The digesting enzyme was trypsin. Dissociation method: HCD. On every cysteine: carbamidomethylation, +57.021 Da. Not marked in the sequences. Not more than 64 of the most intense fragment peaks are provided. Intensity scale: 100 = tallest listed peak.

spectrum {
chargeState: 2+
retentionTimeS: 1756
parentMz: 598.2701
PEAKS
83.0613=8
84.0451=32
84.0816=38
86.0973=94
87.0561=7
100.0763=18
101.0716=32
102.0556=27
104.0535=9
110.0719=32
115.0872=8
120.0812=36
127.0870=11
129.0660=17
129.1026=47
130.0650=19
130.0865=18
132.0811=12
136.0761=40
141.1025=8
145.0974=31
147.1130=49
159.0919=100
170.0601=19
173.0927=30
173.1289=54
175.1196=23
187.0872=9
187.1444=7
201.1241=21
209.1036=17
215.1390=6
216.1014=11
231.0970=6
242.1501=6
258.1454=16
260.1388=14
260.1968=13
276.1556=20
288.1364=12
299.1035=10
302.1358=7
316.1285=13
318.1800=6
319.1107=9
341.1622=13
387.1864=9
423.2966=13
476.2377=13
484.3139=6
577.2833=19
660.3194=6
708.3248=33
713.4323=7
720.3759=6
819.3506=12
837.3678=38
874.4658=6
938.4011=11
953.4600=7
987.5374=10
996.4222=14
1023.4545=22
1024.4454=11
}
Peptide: ATWEMTAEEK
Certainty: 0.99
Competing matches: none
PTMs: none | Calculated mass: 1194.5227 Da | Precursor mass error: +2.5 ppm | Observed mass: 1194.526 Da | Specificity: one end was not made by the enzyme | Stretches of unproven order: A1-T2, A7-E8
Peak identities: imm E-H2O (84.0451), imm K-NH3 (84.0816), imm E (102.0556), imm M (104.0535), y_1-H2O (129.1026), y_1-NH3 (130.0865), a_2 (145.0974), y_1 (147.1130), imm W (159.0919), b_2 (173.0927), y_2-H2O (258.1454), y_2 (276.1556), internal TAE (302.1358), b_3-H2O (341.1622), y_3-H2O (387.1864), y_4 (476.2377), y_5 (577.2833), y_6 (708.3248), y_7-H2O (819.3506), y_7 (837.3678), y_8 (1023.4545)